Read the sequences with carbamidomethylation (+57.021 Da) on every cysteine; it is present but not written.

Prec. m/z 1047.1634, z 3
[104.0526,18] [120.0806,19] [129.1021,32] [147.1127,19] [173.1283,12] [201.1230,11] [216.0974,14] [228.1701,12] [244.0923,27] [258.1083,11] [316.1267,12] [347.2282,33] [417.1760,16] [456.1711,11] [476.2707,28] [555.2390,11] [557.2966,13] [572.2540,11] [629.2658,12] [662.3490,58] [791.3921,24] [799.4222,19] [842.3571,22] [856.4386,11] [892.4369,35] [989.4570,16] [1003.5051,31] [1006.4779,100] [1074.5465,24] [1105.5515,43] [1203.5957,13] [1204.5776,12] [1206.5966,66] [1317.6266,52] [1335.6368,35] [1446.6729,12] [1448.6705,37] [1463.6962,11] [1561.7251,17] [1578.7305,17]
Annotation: 147.1127 -> y1; 347.2282 -> y3; 476.2707 -> y4; 662.3490 -> y5; 791.3921 -> y6; 892.4369 -> y7; 1006.4779 -> y8; 1105.5515 -> y9; 1206.5966 -> y10; 1335.6368 -> y11; 1463.6962 -> y12; 1578.7305 -> y13; 228.1701 -> b2; 557.2966 -> b5; 799.4222 -> b7; 856.4386 -> b8; 1003.5051 -> b9; 1074.5465 -> b10; 1203.5957 -> b11; 1317.6266 -> b13; 1448.6705 -> b14; 129.1021 -> y1-18; 989.4570 -> y8-17; 1446.6729 -> y12-17; 173.1283 -> internal-TV-28; 201.1230 -> internal-TV; 216.0974 -> internal-NT; 244.0923 -> internal-DQ; 258.1083 -> internal-QE; 316.1267 -> internal-EW; 417.1760 -> internal-TEW; 104.0526 -> imm. M; 120.0806 -> imm. F
Putative peptide: VKVDDLEGFAEGGMIDQETVNTEWETVK - 0.99
Calculated monoisotopic mass: 3138.4703 Da
Bonds covered: 21 of 27
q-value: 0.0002

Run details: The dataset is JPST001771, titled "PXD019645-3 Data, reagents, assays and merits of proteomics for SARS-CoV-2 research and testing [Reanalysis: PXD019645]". Recorded for this sample: material: cells. The protein sample was treated with trypsin for digestion. Spectrometer: Orbitrap Fusion Lumos.